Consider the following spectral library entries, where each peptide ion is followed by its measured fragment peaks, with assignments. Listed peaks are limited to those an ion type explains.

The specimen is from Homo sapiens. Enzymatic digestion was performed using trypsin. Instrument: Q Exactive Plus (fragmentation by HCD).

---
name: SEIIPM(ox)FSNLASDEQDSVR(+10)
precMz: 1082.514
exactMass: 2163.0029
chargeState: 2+
m_z: [330.17, 217.08, 861.39, 1657.77, 1721.77, 1016.46, 245.10, 1477.67, 829.39, 945.42, 1330.61, 1243.57, 743.36, 706.32, 1129.54, 371.23, 852.38, 392.16, 614.32, 185.13, 189.09, 858.39, 917.94, 302.17, 1703.76, 885.94, 593.24, 443.25, 486.25, 479.20]
intensity: [1000, 825, 792, 758, 751, 387, 293, 276, 273, 261, 250, 166, 128, 124, 116, 116, 101, 95, 89, 88, 80, 78, 78, 74, 74, 55, 42, 38, 38, 31]
annotation: ["b3", "b2", "y15++", "y15-CH4SO", "y15", "y9", "internal-PM(ox)", "y13", "y15-CH4SO++", "y8", "y12", "y11", "y6", "internal-PM(ox)FSNL", "y10", "y3", "y15-H2O++", "internal-PM(ox)F", "y5", "y1", "a2", "y7", "y16++", "a3", "y15-H2O", "y16-CH4SO++", "internal-PM(ox)FSN", "b4", "y4", "internal-PM(ox)FS"]
Match confidence: firm, 99%